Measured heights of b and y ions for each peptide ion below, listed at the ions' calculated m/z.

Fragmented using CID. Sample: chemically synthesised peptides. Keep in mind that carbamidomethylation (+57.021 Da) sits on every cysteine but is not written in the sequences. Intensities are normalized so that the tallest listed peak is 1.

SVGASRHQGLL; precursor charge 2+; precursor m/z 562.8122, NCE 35
- 187.108 -> I=0.03 <b(2)+>
- 244.129 -> I=0.03 <b(3)+>
- 245.186 -> I=0.02 <y(2)+>
- 284.166 -> I=0.01 <y(5)++>
- 302.207 -> I=0.01 <y(3)+>
- 315.166 -> I=0.02 <b(4)+>
- 348.183 -> I=0.03 <b(7)++>
- 362.217 -> I=0.01 <y(6)++>
- 402.198 -> I=0.01 <b(5)+>
- 405.733 -> I=0.02 <y(7)++>
- 412.212 -> I=0.23 <b(8)++>
- 430.266 -> I=0.07 <y(4)+>
- 440.723 -> I=0.28 <b(9)++>
- 441.251 -> I=0.16 <y(8)++>
- 469.762 -> I=0.59 <y(9)++>
- 497.265 -> I=1.00 <b(10)++>
- 519.296 -> I=0.07 <y(10)++>
- 558.299 -> I=0.01 <b(6)+>
- 567.325 -> I=0.01 <y(5)+>
- 695.358 -> I=0.27 <b(7)+>
- 723.426 -> I=0.03 <y(6)+>
- 810.458 -> I=0.12 <y(7)+>
- 823.417 -> I=0.06 <b(8)+>
- 880.438 -> I=0.02 <b(9)+>
- 881.495 -> I=0.03 <y(8)+>
- 938.517 -> I=0.21 <y(9)+>
- 993.522 -> I=0.01 <b(10)+>
- 1037.585 -> I=0.01 <y(10)+>

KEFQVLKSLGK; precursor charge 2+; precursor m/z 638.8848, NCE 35
- 204.134 -> I=0.08 <y(2)+>
- 258.145 -> I=0.09 <b(2)+>
- 317.218 -> I=0.11 <y(3)+>
- 323.218 -> I=0.01 <y(6)++>
- 373.216 -> I=0.02 <b(6)++>
- 404.250 -> I=0.33 <y(4)+>
- 405.213 -> I=0.17 <b(3)+>
- 436.782 -> I=0.03 <y(8)++>
- 437.263 -> I=0.03 <b(7)++>
- 510.316 -> I=0.21 <y(9)++>
- 532.345 -> I=0.32 <y(5)+>
- 533.272 -> I=0.11 <b(4)+>
- 537.321 -> I=0.11 <b(9)++>
- 565.832 -> I=0.45 <b(10)++>
- 574.837 -> I=1.00 <y(10)++>
- 632.340 -> I=0.11 <b(5)+>
- 645.429 -> I=0.21 <y(6)+>
- 744.498 -> I=0.36 <y(7)+>
- 745.424 -> I=0.43 <b(6)+>
- 872.556 -> I=0.25 <y(8)+>
- 873.519 -> I=0.40 <b(7)+>
- 960.551 -> I=0.07 <b(8)+>
- 1019.625 -> I=0.73 <y(9)+>
- 1073.635 -> I=0.22 <b(9)+>
- 1130.657 -> I=0.28 <b(10)+>
- 1148.667 -> I=0.52 <y(10)+>

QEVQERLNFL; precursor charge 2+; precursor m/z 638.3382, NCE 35
- 258.108 -> I=0.07 <b(2)+>
- 279.170 -> I=0.28 <y(2)+>
- 357.177 -> I=0.09 <b(3)+>
- 393.213 -> I=0.06 <y(3)+>
- 396.224 -> I=0.02 <y(6)++>
- 442.235 -> I=0.05 <b(7)++>
- 460.253 -> I=0.05 <y(7)++>
- 485.235 -> I=0.03 <b(4)+>
- 499.257 -> I=0.14 <b(8)++>
- 506.297 -> I=0.11 <y(4)+>
- 509.788 -> I=0.13 <y(8)++>
- 572.791 -> I=1.00 <b(9)++>
- 574.309 -> I=0.06 <y(9)++>
- 662.398 -> I=0.12 <y(5)+>
- 770.379 -> I=0.04 <b(6)+>
- 791.441 -> I=0.11 <y(6)+>
- 883.463 -> I=0.08 <b(7)+>
- 919.500 -> I=0.10 <y(7)+>
- 997.506 -> I=0.11 <b(8)+>
- 1018.568 -> I=0.10 <y(8)+>
- 1144.575 -> I=0.01 <b(9)+>
- 1147.611 -> I=0.01 <y(9)+>

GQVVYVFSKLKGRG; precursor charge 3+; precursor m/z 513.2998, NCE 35
- 186.087 -> I=0.24 <b(2)+>
- 209.132 -> I=0.01 <y(4)++>
- 232.140 -> I=0.01 <y(2)+>
- 265.674 -> I=0.01 <y(5)++>
- 285.156 -> I=0.15 <b(3)+>
- 289.162 -> I=0.03 <y(3)+>
- 329.722 -> I=0.01 <y(6)++>
- 373.238 -> I=0.03 <y(7)++>
- 384.224 -> I=0.05 <b(4)+>
- 417.257 -> I=0.03 <y(4)+>
- 446.772 -> I=0.14 <y(8)++>
- 496.306 -> I=0.26 <y(9)++>
- 504.779 -> I=0.09 <b(9)++>
- 530.341 -> I=0.03 <y(5)+>
- 547.287 -> I=0.02 <b(5)+>
- 577.838 -> I=0.49 <y(10)++>
- 625.369 -> I=0.01 <b(11)++>
- 627.372 -> I=0.86 <y(11)++>
- 646.356 -> I=0.02 <b(6)+>
- 658.436 -> I=0.01 <y(6)+>
- 676.906 -> I=1.00 <y(12)++>
- 731.930 -> I=0.01 <b(13)++>
- 745.468 -> I=0.01 <y(7)+>
- 793.424 -> I=0.01 <b(7)+>
- 880.456 -> I=0.25 <b(8)+>
- 892.536 -> I=0.01 <y(8)+>
- 991.605 -> I=0.01 <y(9)+>
- 1008.551 -> I=0.01 <b(9)+>
- 1121.635 -> I=0.01 <b(10)+>
- 1154.668 -> I=0.01 <y(10)+>

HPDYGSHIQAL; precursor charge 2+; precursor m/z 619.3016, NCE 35
- 203.139 -> I=0.02 <y(2)+>
- 235.119 -> I=0.20 <b(2)+>
- 329.135 -> I=0.01 <b(6)++>
- 331.198 -> I=0.07 <y(3)+>
- 350.146 -> I=0.04 <b(3)+>
- 397.664 -> I=0.03 <b(7)++>
- 444.282 -> I=0.04 <y(4)+>
- 454.206 -> I=0.11 <b(8)++>
- 513.209 -> I=0.01 <b(4)+>
- 518.236 -> I=0.82 <b(9)++>
- 550.772 -> I=0.38 <y(10)++>
- 553.754 -> I=1.00 <b(10)++>
- 570.231 -> I=0.02 <b(5)+>
- 581.341 -> I=0.04 <y(5)+>
- 657.263 -> I=0.02 <b(6)+>
- 668.373 -> I=0.01 <y(6)+>
- 725.394 -> I=0.01 <y(7)+>
- 794.322 -> I=0.09 <b(7)+>
- 888.457 -> I=0.09 <y(8)+>
- 907.406 -> I=0.24 <b(8)+>
- 1003.484 -> I=0.20 <y(9)+>
- 1035.464 -> I=0.01 <b(9)+>
- 1100.537 -> I=0.10 <y(10)+>
- 1106.501 -> I=0.01 <b(10)+>

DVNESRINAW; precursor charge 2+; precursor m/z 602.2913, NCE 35
- 205.097 -> I=0.39 <y(1)+>
- 215.103 -> I=0.06 <b(2)+>
- 276.134 -> I=0.29 <y(2)+>
- 329.146 -> I=0.07 <b(3)+>
- 330.185 -> I=0.01 <y(5)++>
- 390.177 -> I=0.17 <y(3)+>
- 438.222 -> I=0.03 <y(7)++>
- 458.188 -> I=0.15 <b(4)+>
- 464.728 -> I=0.02 <b(8)++>
- 495.244 -> I=0.51 <y(8)++>
- 500.246 -> I=0.40 <b(9)++>
- 503.261 -> I=0.18 <y(4)+>
- 545.220 -> I=0.08 <b(5)+>
- 659.362 -> I=0.12 <y(5)+>
- 701.321 -> I=0.28 <b(6)+>
- 746.394 -> I=0.25 <y(6)+>
- 814.405 -> I=0.40 <b(7)+>
- 875.437 -> I=0.10 <y(7)+>
- 928.448 -> I=0.46 <b(8)+>
- 989.480 -> I=0.23 <y(8)+>
- 999.485 -> I=1.00 <b(9)+>
- 1088.548 -> I=0.01 <y(9)+>

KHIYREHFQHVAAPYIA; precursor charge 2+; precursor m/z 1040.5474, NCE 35
- 366.202 -> I=0.01 <y(3)+>
- 379.245 -> I=0.02 <b(3)+>
- 421.232 -> I=0.01 <y(8)++>
- 463.255 -> I=0.10 <y(4)+>
- 485.261 -> I=0.01 <y(9)++>
- 534.292 -> I=0.06 <y(5)+>
- 542.309 -> I=0.01 <b(4)+>
- 556.293 -> I=0.01 <b(8)++>
- 605.329 -> I=0.02 <y(6)+>
- 620.323 -> I=0.01 <b(9)++>
- 627.325 -> I=0.01 <y(11)++>
- 688.852 -> I=0.04 <b(10)++>
- 698.410 -> I=0.03 <b(5)+>
- 704.398 -> I=0.01 <y(7)+>
- 738.386 -> I=0.18 <b(11)++>
- 769.897 -> I=0.01 <y(13)++>
- 773.905 -> I=0.24 <b(12)++>
- 809.423 -> I=1.00 <b(13)++>
- 827.452 -> I=0.06 <b(6)+>
- 841.457 -> I=0.08 <y(8)+>
- 857.950 -> I=0.05 <b(14)++>
- 907.970 -> I=0.03 <y(15)++>
- 939.482 -> I=0.34 <b(15)++>
- 964.511 -> I=0.11 <b(7)+>
- 969.515 -> I=0.04 <y(9)+>
- 976.500 -> I=0.22 <y(16)++>
- 996.024 -> I=0.76 <b(16)++>
- 1111.580 -> I=0.11 <b(8)+>
- 1116.584 -> I=0.03 <y(10)+>
- 1239.638 -> I=0.15 <b(9)+>
- 1253.643 -> I=0.05 <y(11)+>
- 1376.697 -> I=0.09 <b(10)+>
- 1382.685 -> I=0.01 <y(12)+>
- 1475.766 -> I=0.22 <b(11)+>
- 1538.786 -> I=0.02 <y(13)+>
- 1546.803 -> I=0.13 <b(12)+>
- 1617.840 -> I=0.26 <b(13)+>
- 1701.850 -> I=0.03 <y(14)+>
- 1814.934 -> I=0.02 <y(15)+>

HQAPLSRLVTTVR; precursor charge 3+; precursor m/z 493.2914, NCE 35
- 169.085 -> I=0.01 <b(3)++>
- 175.119 -> I=0.05 <y(1)+>
- 188.121 -> I=0.01 <y(3)++>
- 217.611 -> I=0.01 <b(4)++>
- 238.645 -> I=0.01 <y(4)++>
- 266.125 -> I=0.15 <b(2)+>
- 274.153 -> I=0.01 <b(5)++>
- 274.187 -> I=0.01 <y(2)+>
- 288.179 -> I=0.01 <y(5)++>
- 337.162 -> I=0.04 <b(3)+>
- 375.235 -> I=0.02 <y(3)+>
- 395.720 -> I=0.03 <b(7)++>
- 422.772 -> I=0.01 <y(7)++>
- 434.215 -> I=0.02 <b(4)+>
- 452.262 -> I=0.03 <b(8)++>
- 466.288 -> I=0.05 <y(8)++>
- 476.283 -> I=0.14 <y(4)+>
- 501.796 -> I=0.01 <b(9)++>
- 522.830 -> I=0.02 <y(9)++>
- 547.299 -> I=0.02 <b(5)+>
- 552.320 -> I=0.03 <b(10)++>
- 571.356 -> I=0.28 <y(10)++>
- 575.351 -> I=0.04 <y(5)+>
- 602.844 -> I=0.05 <b(11)++>
- 606.875 -> I=1.00 <y(11)++>
- 634.331 -> I=0.01 <b(6)+>
- 652.378 -> I=0.04 <b(12)++>
- 670.904 -> I=0.92 <y(12)++>
- 688.435 -> I=0.05 <y(6)+>
- 790.432 -> I=0.01 <b(7)+>
- 903.516 -> I=0.01 <b(8)+>
- 931.568 -> I=0.01 <y(8)+>
- 1002.584 -> I=0.01 <b(9)+>
- 1044.652 -> I=0.01 <y(9)+>

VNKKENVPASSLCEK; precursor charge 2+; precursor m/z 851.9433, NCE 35
- 276.155 -> I=0.01 <y(2)+>
- 342.214 -> I=0.02 <b(3)+>
- 436.186 -> I=0.05 <y(3)+>
- 455.261 -> I=0.01 <b(8)++>
- 470.309 -> I=0.01 <b(4)+>
- 495.750 -> I=0.01 <y(9)++>
- 534.296 -> I=0.01 <b(10)++>
- 549.270 -> I=0.03 <y(4)+>
- 599.351 -> I=0.12 <b(5)+>
- 617.293 -> I=0.01 <y(11)++>
- 634.354 -> I=0.01 <b(12)++>
- 636.302 -> I=0.04 <y(5)+>
- 681.340 -> I=0.06 <y(12)++>
- 713.394 -> I=0.06 <b(6)+>
- 714.369 -> I=0.03 <b(13)++>
- 723.334 -> I=0.05 <y(6)+>
- 745.388 -> I=0.24 <y(13)++>
- 778.891 -> I=0.11 <b(14)++>
- 794.371 -> I=0.11 <y(7)+>
- 802.409 -> I=0.05 <y(14)++>
- 812.462 -> I=0.48 <b(7)+>
- 891.424 -> I=1.00 <y(8)+>
- 909.515 -> I=0.02 <b(8)+>
- 980.552 -> I=0.04 <b(9)+>
- 990.492 -> I=0.11 <y(9)+>
- 1067.584 -> I=0.03 <b(10)+>
- 1104.535 -> I=0.18 <y(10)+>
- 1154.616 -> I=0.01 <b(11)+>
- 1233.578 -> I=0.24 <y(11)+>
- 1267.700 -> I=0.04 <b(12)+>
- 1361.673 -> I=0.14 <y(12)+>
- 1427.731 -> I=0.01 <b(13)+>
- 1489.768 -> I=0.01 <y(13)+>
- 1556.774 -> I=0.01 <b(14)+>

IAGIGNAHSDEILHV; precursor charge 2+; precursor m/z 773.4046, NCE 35
- 242.150 -> I=0.03 <b(3)+>
- 255.145 -> I=0.15 <y(2)+>
- 355.234 -> I=0.02 <b(4)+>
- 368.229 -> I=0.08 <y(3)+>
- 411.217 -> I=0.01 <b(9)++>
- 412.255 -> I=0.01 <b(5)+>
- 475.241 -> I=0.02 <y(8)++>
- 481.313 -> I=0.08 <y(4)+>
- 526.298 -> I=0.02 <b(6)+>
- 533.252 -> I=0.02 <b(11)++>
- 567.781 -> I=0.02 <y(10)++>
- 589.794 -> I=0.04 <b(12)++>
- 596.291 -> I=0.15 <y(11)++>
- 597.336 -> I=0.03 <b(7)+>
- 610.356 -> I=0.09 <y(5)+>
- 646.336 -> I=0.02 <b(13)++>
- 652.833 -> I=0.10 <y(12)++>
- 681.344 -> I=0.52 <y(13)++>
- 714.865 -> I=1.00 <b(14)++>
- 716.863 -> I=0.24 <y(14)++>
- 725.383 -> I=0.08 <y(6)+>
- 734.394 -> I=0.14 <b(8)+>
- 812.415 -> I=0.19 <y(7)+>
- 821.426 -> I=0.05 <b(9)+>
- 936.453 -> I=0.12 <b(10)+>
- 949.474 -> I=0.26 <y(8)+>
- 1020.511 -> I=0.12 <y(9)+>
- 1065.496 -> I=0.12 <b(11)+>
- 1134.554 -> I=0.08 <y(10)+>
- 1178.580 -> I=0.25 <b(12)+>
- 1191.575 -> I=0.25 <y(11)+>
- 1291.664 -> I=0.69 <b(13)+>
- 1304.659 -> I=0.01 <y(12)+>
- 1361.681 -> I=0.02 <y(13)+>
- 1428.723 -> I=0.01 <b(14)+>
- 1432.718 -> I=0.01 <y(14)+>

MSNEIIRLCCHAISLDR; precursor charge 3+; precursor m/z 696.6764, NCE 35
- 202.119 -> I=0.01 <y(3)++>
- 219.080 -> I=0.03 <b(2)+>
- 290.146 -> I=0.01 <y(2)+>
- 302.177 -> I=0.03 <y(5)++>
- 333.123 -> I=0.06 <b(3)+>
- 403.230 -> I=0.02 <y(3)+>
- 406.225 -> I=0.06 <y(7)++>
- 462.165 -> I=0.11 <b(4)+>
- 479.263 -> I=0.06 <b(8)++>
- 486.240 -> I=0.05 <y(8)++>
- 490.262 -> I=0.19 <y(4)+>
- 559.278 -> I=0.09 <b(9)++>
- 566.255 -> I=0.19 <y(9)++>
- 575.249 -> I=0.11 <b(5)+>
- 603.346 -> I=0.44 <y(5)+>
- 639.294 -> I=0.12 <b(10)++>
- 674.383 -> I=0.50 <y(6)+>
- 688.333 -> I=1.00 <b(6)+>
- 700.848 -> I=0.01 <y(11)++>
- 707.823 -> I=0.10 <b(11)++>
- 743.342 -> I=0.42 <b(12)++>
- 757.390 -> I=0.41 <y(12)++>
- 799.884 -> I=0.35 <b(13)++>
- 811.442 -> I=0.10 <y(7)+>
- 813.932 -> I=0.21 <y(13)++>
- 844.435 -> I=0.10 <b(7)+>
- 878.453 -> I=0.30 <y(14)++>
- 935.475 -> I=0.54 <y(15)++>
- 957.455 -> I=0.67 <b(16)++>
- 957.519 -> I=0.67 <b(8)+>
- 971.473 -> I=0.20 <y(8)+>
- 978.991 -> I=0.41 <y(16)++>
- 1117.549 -> I=0.07 <b(9)+>
- 1131.503 -> I=0.04 <y(9)+>
- 1244.587 -> I=0.01 <y(10)+>
- 1277.580 -> I=0.03 <b(10)+>
- 1400.689 -> I=0.01 <y(11)+>

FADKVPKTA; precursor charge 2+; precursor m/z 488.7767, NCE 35
- 191.103 -> I=0.42 <y(2)+>
- 219.113 -> I=0.22 <b(2)+>
- 258.163 -> I=0.01 <y(5)++>
- 281.155 -> I=0.01 <b(5)++>
- 319.198 -> I=0.03 <y(3)+>
- 322.211 -> I=0.03 <y(6)++>
- 334.140 -> I=0.16 <b(3)+>
- 379.724 -> I=0.21 <y(7)++>
- 393.729 -> I=0.23 <b(7)++>
- 415.243 -> I=0.13 <y(8)++>
- 416.250 -> I=0.58 <y(4)+>
- 444.253 -> I=1.00 <b(8)++>
- 462.235 -> I=0.39 <b(4)+>
- 515.319 -> I=0.20 <y(5)+>
- 561.303 -> I=0.89 <b(5)+>
- 643.414 -> I=0.15 <y(6)+>
- 658.356 -> I=0.04 <b(6)+>
- 758.441 -> I=0.37 <y(7)+>
- 786.451 -> I=0.51 <b(7)+>
- 829.478 -> I=0.05 <y(8)+>
- 887.499 -> I=0.01 <b(8)+>

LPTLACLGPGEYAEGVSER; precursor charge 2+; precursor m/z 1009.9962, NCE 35
- 304.162 -> I=0.01 <y(2)+>
- 312.192 -> I=0.02 <b(3)+>
- 391.194 -> I=0.06 <y(3)+>
- 425.276 -> I=0.02 <b(4)+>
- 490.262 -> I=0.02 <y(4)+>
- 496.313 -> I=0.04 <b(5)+>
- 520.238 -> I=0.01 <y(9)++>
- 547.283 -> I=0.12 <y(5)+>
- 597.275 -> I=0.01 <y(11)++>
- 625.786 -> I=0.01 <y(12)++>
- 656.344 -> I=0.08 <b(6)+>
- 676.326 -> I=0.07 <y(6)+>
- 682.328 -> I=0.01 <y(13)++>
- 747.363 -> I=0.09 <y(7)+>
- 762.343 -> I=0.03 <y(14)++>
- 769.428 -> I=0.14 <b(7)+>
- 826.449 -> I=0.13 <b(8)+>
- 854.404 -> I=0.09 <y(16)++>
- 904.928 -> I=0.04 <y(17)++>
- 910.427 -> I=0.16 <y(8)+>
- 923.502 -> I=0.01 <b(9)+>
- 953.454 -> I=0.12 <y(18)++>
- 980.523 -> I=0.03 <b(10)+>
- 1039.469 -> I=0.04 <y(9)+>
- 1096.491 -> I=0.03 <y(10)+>
- 1109.566 -> I=0.06 <b(11)+>
- 1193.543 -> I=0.64 <y(11)+>
- 1250.565 -> I=1.00 <y(12)+>
- 1272.629 -> I=0.04 <b(12)+>
- 1343.666 -> I=0.04 <b(13)+>
- 1363.649 -> I=0.25 <y(13)+>
- 1472.709 -> I=0.06 <b(14)+>
- 1523.679 -> I=0.25 <y(14)+>
- 1529.730 -> I=0.02 <b(15)+>
- 1594.717 -> I=0.12 <y(15)+>
- 1628.799 -> I=0.08 <b(16)+>
- 1707.801 -> I=0.03 <y(16)+>
- 1715.831 -> I=0.01 <b(17)+>
- 1808.848 -> I=0.03 <y(17)+>
- 1844.874 -> I=0.02 <b(18)+>